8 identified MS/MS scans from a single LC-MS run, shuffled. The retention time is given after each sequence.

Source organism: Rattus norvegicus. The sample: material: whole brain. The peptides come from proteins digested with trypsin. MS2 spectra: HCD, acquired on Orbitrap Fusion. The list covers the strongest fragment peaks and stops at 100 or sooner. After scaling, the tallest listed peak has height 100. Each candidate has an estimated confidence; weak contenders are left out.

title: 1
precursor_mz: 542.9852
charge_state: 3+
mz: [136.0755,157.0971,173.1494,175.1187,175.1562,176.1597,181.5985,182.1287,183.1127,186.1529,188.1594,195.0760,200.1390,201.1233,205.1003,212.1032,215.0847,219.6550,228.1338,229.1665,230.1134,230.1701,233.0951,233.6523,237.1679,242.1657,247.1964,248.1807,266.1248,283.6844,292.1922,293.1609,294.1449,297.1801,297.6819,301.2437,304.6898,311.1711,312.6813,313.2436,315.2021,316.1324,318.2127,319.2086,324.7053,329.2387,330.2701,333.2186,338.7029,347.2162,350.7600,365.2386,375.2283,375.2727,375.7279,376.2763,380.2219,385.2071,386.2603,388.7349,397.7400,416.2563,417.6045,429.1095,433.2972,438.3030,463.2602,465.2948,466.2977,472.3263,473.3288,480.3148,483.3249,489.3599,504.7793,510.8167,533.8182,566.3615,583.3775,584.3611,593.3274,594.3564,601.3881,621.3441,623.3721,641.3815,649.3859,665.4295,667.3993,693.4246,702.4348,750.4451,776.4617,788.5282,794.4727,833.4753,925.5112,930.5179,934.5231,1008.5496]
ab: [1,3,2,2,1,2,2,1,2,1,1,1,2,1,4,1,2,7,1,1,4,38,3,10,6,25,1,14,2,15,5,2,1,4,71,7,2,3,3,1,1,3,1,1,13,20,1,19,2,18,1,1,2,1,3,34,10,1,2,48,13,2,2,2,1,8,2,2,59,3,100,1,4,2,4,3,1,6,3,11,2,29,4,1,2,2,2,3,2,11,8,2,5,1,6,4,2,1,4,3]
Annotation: 376.28 [y1], 473.33 [y2], 237.17 [y2^2], 601.39 [y3], 702.43 [y4], 833.48 [y5], 934.52 [y6], 329.24 [b1], 466.30 [b2], 233.65 [b2^2], 594.36 [b3], 297.68 [b3^2], 693.42 [b4], 347.22 [b4^2], 794.47 [b5], 397.74 [b5^2], 925.51 [b6], 463.26 [b6^2], 583.38 [y3-H2O], 584.36 [y3-NH3], 338.70 [b4-NH3^2], 776.46 [b5-H2O], 388.73 [b5-H2O^2], 1008.55 [b7-H2O], 504.78 [b7-H2O^2], 301.24 [a1], 438.30 [a2], 566.36 [a3], 665.43 [a4], 183.11 [internal VT-H2O], 200.14 [internal QV-CO], 201.12 [internal VT], 205.10 [internal TM-CO], 212.10 [internal TQ-H2O], 215.08 [internal TM-H2O], 228.13 [internal QV], 230.11 [internal TQ], 233.10 [internal TM], 266.12 [internal HQ], 230.17 [tag ion]
Best hit: (tmt)-VHQVTMTQPK(tmt)
Confidence: high, 99%
Eluted at 17.9 min

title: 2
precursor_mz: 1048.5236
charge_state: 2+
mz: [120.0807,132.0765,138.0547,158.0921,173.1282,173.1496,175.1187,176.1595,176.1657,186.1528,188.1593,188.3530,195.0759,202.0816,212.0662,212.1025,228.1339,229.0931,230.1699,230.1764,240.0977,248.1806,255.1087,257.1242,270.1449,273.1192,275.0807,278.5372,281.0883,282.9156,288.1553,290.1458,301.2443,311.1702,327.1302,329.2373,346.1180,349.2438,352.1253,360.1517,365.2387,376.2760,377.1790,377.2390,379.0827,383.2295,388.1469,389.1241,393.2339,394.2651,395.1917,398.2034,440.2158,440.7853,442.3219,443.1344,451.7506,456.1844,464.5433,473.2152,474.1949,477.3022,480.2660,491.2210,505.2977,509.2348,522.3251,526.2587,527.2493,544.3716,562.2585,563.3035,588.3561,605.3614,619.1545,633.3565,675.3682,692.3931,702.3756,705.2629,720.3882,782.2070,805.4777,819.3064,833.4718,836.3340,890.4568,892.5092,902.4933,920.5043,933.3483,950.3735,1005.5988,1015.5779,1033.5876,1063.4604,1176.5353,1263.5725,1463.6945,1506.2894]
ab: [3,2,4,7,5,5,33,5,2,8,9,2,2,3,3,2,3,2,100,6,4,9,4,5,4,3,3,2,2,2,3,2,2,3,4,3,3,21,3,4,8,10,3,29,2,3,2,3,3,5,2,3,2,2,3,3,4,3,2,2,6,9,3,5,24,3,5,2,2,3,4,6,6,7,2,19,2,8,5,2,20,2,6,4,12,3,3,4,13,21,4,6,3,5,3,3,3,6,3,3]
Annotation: 175.12 [y1], 290.15 [y2], 377.18 [y3], 491.22 [y4], 562.26 [y5], 836.33 [y7], 950.37 [y8], 1063.46 [y9], 1176.54 [y10], 1263.57 [y11], 1463.69 [y13], 377.24 [b1], 505.30 [b2], 633.36 [b3], 720.39 [b4], 833.47 [b5], 920.50 [b6], 1033.59 [b7], 158.09 [y1-NH3], 273.12 [y2-NH3], 360.15 [y3-NH3], 473.22 [y4-H2O], 474.19 [y4-NH3], 705.26 [y6-NH3], 819.31 [y7-NH3], 933.35 [y8-NH3], 702.38 [b4-H2O], 902.49 [b6-H2O], 1015.58 [b7-H2O], 349.24 [a1], 477.30 [a2], 605.36 [a3], 692.39 [a4], 805.48 [a5], 892.51 [a6], 1005.60 [a7], 202.08 [internal NS], 228.13 [internal IN], 229.09 [internal NN], 257.12 [internal QQ], 270.14 [internal SLS-H2O], 275.08 [internal NC(cam)], 288.16 [internal SLS], 346.12 [internal NC(cam)A], 388.15 [internal ANSD], 389.12 [internal NNC(cam)], 120.08 [immonium F], 230.17 [tag ion]
Best hit: (tmt)-FQQSLSIINNC(cam)ANSDR
Confidence: high, 99%
Eluted at 40.5 min

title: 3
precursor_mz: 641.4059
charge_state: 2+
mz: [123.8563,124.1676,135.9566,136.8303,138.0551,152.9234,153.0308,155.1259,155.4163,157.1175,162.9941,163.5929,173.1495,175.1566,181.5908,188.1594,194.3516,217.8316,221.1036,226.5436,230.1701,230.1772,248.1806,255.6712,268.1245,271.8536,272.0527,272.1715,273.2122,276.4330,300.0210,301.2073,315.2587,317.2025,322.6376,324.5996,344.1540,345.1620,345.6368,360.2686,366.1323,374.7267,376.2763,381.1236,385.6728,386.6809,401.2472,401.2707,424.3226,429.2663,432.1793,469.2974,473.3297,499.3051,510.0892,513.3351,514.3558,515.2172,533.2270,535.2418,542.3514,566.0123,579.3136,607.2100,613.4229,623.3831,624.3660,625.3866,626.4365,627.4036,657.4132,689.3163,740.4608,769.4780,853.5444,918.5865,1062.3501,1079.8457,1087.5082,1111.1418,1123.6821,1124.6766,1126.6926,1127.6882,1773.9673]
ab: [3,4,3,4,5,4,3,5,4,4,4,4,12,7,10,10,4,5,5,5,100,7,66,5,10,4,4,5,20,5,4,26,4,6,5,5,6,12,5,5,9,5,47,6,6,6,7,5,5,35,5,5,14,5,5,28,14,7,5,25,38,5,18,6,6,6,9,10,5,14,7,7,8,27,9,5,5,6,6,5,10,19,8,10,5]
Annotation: 376.28 [y1], 513.34 [y2], 740.46 [y4], 853.54 [y5], 301.21 [b1], 429.27 [b2], 542.35 [b3], 769.48 [b5], 623.38 [y3-H2O], 624.37 [y3-NH3], 273.21 [a1], 401.27 [a2], 514.36 [a3], 230.17 [tag ion]
Best hit: (tmt)-AQLVQHK(tmt)
Confidence: fairly high, 95%
Eluted at 14.9 min

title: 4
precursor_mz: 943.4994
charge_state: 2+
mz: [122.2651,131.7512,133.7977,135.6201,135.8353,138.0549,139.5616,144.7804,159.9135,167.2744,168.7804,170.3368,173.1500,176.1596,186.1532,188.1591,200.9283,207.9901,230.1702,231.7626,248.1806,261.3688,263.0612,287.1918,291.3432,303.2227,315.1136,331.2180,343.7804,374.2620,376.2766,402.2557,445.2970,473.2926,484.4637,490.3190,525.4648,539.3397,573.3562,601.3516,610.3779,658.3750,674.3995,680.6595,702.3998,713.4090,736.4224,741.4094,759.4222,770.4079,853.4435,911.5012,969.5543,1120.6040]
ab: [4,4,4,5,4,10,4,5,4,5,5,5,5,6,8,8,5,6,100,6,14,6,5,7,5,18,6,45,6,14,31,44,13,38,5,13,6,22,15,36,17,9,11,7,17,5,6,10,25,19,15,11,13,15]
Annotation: 376.28 [y1], 539.34 [y2], 610.38 [y3], 770.41 [y4], 331.22 [b1], 402.26 [b2], 473.29 [b3], 601.35 [b4], 702.40 [b5], 759.42 [b6], 969.55 [b8], 853.44 [y5-CH4SO], 1120.60 [y8-CH4SO], 741.41 [b6-H2O], 303.22 [a1], 374.26 [a2], 445.30 [a3], 573.36 [a4], 674.40 [a5], 911.50 [p-CH4SO^2], 230.17 [tag ion]
Best hit: (tmt)-TAAQTGPLM(ox)C(cam)AYK(tmt)
Confidence: high, 99%
Eluted at 27.4 min

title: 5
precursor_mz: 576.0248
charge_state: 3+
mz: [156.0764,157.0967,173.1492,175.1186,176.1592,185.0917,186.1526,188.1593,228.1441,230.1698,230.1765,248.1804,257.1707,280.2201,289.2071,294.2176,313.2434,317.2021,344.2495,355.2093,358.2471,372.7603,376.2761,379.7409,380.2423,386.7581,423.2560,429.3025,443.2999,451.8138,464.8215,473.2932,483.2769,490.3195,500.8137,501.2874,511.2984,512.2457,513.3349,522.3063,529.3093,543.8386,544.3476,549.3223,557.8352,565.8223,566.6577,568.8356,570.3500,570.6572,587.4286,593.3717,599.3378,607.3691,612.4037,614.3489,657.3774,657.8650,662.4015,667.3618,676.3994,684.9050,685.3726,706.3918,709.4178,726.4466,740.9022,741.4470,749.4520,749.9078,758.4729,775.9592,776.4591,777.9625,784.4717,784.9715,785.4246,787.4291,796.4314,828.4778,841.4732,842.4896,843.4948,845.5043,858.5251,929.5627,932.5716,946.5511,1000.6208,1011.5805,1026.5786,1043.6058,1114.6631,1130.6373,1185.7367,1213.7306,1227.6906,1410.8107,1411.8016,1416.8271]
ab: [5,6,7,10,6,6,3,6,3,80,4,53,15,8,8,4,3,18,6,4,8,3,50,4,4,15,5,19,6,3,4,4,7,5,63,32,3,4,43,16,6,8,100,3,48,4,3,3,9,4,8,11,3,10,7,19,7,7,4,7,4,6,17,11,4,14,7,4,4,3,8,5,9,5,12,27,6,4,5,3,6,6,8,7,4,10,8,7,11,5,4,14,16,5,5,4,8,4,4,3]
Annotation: 376.28 [y1], 513.33 [y2], 257.17 [y2^2], 612.40 [y3], 726.45 [y4], 841.47 [y5], 1011.58 [y7], 587.43 [b1], 294.22 [b1^2], 358.25 [b2^2], 386.76 [b3^2], 443.30 [b4^2], 1000.62 [b5], 500.81 [b5^2], 1114.66 [b6], 557.84 [b6^2], 1213.73 [b7], 607.37 [b7^2], 709.42 [y4-NH3], 549.32 [b6-NH3^2], 1185.74 [a7], 570.35 [p-NH3^3], 230.17 [tag ion]
Best hit: (tmt)-K(tmt)QGLDNVHK(tmt)
Confidence: high, 99%
Eluted at 16.8 min

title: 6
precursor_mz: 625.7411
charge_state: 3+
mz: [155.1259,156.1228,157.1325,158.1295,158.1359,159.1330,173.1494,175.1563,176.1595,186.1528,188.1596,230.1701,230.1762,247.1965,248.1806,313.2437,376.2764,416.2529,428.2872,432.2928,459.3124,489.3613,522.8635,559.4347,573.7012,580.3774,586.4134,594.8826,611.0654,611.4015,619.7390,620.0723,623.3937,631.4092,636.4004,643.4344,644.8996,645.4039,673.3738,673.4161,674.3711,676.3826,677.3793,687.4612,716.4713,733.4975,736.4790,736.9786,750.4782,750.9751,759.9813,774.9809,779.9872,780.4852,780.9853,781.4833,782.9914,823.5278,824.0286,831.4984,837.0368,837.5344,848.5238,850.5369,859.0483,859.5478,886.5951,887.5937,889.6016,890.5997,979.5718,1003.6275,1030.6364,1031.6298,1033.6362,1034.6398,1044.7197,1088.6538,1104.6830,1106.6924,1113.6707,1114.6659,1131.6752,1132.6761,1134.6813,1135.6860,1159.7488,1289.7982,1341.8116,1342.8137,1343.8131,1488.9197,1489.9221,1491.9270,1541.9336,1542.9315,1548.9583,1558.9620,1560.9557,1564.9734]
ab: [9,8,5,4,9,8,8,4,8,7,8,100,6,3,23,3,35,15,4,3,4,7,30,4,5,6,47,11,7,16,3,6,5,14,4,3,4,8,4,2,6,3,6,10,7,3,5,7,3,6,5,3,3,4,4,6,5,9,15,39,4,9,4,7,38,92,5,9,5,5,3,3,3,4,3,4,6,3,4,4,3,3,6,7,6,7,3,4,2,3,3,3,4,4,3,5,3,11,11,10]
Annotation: 376.28 [y1], 489.36 [y2], 586.41 [y3], 687.46 [y4], 1044.72 [y5], 522.86 [y5^2], 1159.75 [y6], 580.38 [y6^2], 644.90 [y7^2], 716.47 [b2], 831.50 [b3], 416.25 [b3^2], 594.88 [b4^2], 1289.80 [b5], 645.40 [b5^2], 750.48 [b7^2], 636.40 [b5-H2O^2], 559.43 [a1], 619.74 [p-H2O^3], 620.07 [p-NH3^3], 230.17 [tag ion]
Best hit: (tmt)-K(tmt)EDK(tmt)TPLK(tmt)
Confidence: high, 99%
Eluted at 17.6 min

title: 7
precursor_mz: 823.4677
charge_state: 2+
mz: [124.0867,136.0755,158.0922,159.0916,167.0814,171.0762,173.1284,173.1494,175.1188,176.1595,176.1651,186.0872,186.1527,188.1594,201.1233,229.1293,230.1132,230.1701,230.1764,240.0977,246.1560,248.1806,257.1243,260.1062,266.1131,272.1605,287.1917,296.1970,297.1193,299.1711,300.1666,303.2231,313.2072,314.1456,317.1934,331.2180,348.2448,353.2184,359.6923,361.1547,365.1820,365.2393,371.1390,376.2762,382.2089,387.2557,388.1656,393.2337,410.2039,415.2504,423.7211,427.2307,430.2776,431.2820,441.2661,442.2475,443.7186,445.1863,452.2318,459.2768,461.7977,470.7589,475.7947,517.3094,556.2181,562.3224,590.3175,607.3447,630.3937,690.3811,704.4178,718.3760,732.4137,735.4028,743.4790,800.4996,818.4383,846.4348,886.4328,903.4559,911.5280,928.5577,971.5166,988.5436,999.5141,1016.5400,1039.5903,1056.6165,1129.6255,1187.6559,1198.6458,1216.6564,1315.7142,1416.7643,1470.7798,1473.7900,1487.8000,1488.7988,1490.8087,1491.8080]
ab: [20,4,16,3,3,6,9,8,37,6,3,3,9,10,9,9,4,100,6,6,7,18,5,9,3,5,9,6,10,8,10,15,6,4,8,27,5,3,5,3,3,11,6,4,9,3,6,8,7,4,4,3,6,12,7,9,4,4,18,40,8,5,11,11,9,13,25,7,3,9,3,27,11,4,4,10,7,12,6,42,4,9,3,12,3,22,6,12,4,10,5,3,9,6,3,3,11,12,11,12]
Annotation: 175.12 [y1], 246.16 [y2], 317.19 [y3], 430.28 [y4], 517.31 [y5], 630.39 [y6], 743.48 [y7], 800.50 [y8], 928.56 [y9], 1056.62 [y10], 1187.66 [y11], 1315.71 [y12], 331.22 [b1], 459.28 [b2], 590.32 [b3], 718.38 [b4], 846.43 [b5], 903.46 [b6], 1016.54 [b7], 1129.63 [b8], 1216.66 [b9], 158.09 [y1-NH3], 229.13 [y2-NH3], 300.17 [y3-NH3], 911.53 [y9-NH3], 1039.59 [y10-NH3], 441.27 [b2-H2O], 442.25 [b2-NH3], 886.43 [b6-NH3], 999.51 [b7-NH3], 1198.65 [b9-H2O], 303.22 [a1], 431.28 [a2], 562.32 [a3], 690.38 [a4], 818.44 [a5], 988.54 [a7], 173.13 [internal IS-CO], 186.09 [internal QG], 201.12 [internal IS], 257.12 [internal QQ], 260.11 [internal QM], 272.16 [internal SIA], 299.17 [internal QGL], 314.15 [internal QQG], 388.17 [internal QMQ], 427.23 [internal QQGL], 445.19 [internal MQQG], 230.17 [tag ion]
Best hit: (tmt)-TQMQQGLISIAAR
Confidence: high, 99%
Eluted at 36.6 min

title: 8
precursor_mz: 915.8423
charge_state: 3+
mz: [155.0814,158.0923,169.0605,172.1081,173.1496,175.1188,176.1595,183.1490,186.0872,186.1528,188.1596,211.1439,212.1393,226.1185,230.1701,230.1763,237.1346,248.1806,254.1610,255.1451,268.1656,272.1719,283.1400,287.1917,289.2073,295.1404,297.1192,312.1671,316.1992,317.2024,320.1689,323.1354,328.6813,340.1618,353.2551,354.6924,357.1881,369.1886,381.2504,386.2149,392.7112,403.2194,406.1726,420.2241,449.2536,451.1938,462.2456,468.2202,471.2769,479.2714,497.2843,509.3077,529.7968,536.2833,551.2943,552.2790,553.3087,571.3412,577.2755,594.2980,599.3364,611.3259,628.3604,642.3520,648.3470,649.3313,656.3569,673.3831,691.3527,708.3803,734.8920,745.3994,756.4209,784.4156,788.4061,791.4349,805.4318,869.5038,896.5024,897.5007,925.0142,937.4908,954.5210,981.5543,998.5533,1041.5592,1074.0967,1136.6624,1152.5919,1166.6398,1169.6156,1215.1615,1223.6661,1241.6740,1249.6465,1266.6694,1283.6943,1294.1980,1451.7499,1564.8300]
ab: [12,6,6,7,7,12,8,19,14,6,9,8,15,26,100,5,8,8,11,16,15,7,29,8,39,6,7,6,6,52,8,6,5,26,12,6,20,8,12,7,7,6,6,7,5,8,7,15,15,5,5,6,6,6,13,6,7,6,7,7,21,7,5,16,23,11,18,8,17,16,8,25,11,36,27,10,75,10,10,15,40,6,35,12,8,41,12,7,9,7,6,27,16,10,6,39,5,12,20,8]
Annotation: 175.12 [y1], 272.17 [y2], 386.21 [y4], 611.33 [y6], 708.38 [y7], 354.69 [y7^2], 805.43 [y8], 403.22 [y8^2], 529.80 [y10^2], 1283.69 [y12], 642.35 [y12^2], 734.89 [y14^2], 791.43 [y15^2], 896.50 [y17^2], 925.01 [y18^2], 981.55 [y19^2], 1074.10 [y21^2], 1166.64 [y23^2], 1215.16 [y24^2], 317.20 [b1], 471.28 [b3], 599.34 [b4], 656.36 [b5], 784.42 [b6], 897.50 [b7], 954.52 [b8], 158.09 [y1-NH3], 254.16 [y2-H2O], 255.15 [y2-NH3], 312.17 [y3-NH3], 369.19 [y4-NH3], 594.30 [y6-NH3], 691.35 [y7-NH3], 788.41 [y8-NH3], 1041.56 [y10-NH3], 1169.62 [y11-NH3], 1266.67 [y12-NH3], 1451.75 [y14-NH3], 1564.83 [y15-NH3], 937.49 [b8-NH3], 289.21 [a1], 571.34 [a4], 628.36 [a5], 756.42 [a6], 869.50 [a7], 155.08 [internal PG], 183.15 [internal PL-CO], 186.09 [internal GQ], 211.14 [internal PL], 226.12 [internal QP], 268.17 [internal LGP], 283.14 [internal PGQ], 340.16 [internal PGQG], 381.25 [internal LGPL], 420.22 [internal PPPQ], 468.22 [internal PGQGQ], 479.27 [internal PQPR], 509.31 [internal PLLGQ], 673.38 [internal PQPRPP], 230.17 [tag ion]
Best hit: (tmt)-SPGQGQLGPLLGQPQPRPPPQGGPR
Confidence: high, 99%
Eluted at 30.5 min